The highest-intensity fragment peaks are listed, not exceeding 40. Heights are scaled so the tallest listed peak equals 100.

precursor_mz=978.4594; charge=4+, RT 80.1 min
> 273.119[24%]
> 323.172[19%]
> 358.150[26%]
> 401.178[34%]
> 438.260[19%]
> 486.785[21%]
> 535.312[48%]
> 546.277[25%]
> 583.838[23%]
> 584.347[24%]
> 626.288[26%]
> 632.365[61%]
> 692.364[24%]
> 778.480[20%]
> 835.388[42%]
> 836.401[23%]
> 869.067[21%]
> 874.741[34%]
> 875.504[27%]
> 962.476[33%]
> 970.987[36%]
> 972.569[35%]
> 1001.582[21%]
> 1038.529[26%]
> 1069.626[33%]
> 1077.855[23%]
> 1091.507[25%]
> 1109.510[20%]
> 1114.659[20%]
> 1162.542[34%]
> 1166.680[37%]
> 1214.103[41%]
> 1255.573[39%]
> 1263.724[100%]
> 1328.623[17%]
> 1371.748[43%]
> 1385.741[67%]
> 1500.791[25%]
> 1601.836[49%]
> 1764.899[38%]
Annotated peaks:
* 546.277 = y4
* 835.388 = y7
* 1091.507 = y9
* 1162.542 = y10
* 1328.623 = y25++
* 1255.573 = b13
Top candidate: VSAPPGSSAQQNMPPQMMGGPIQASAEVAQQGTMWQGR (low)
Measured neutral mass: 3909.808 Da

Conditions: The sample originates from Mus musculus. The sample: material: nuclear extract; extract: GFP-trap immunoprecipitate. The peptides come from proteins digested with trypsin. MS2 spectra: HCD, acquired on Q Exactive HF-X.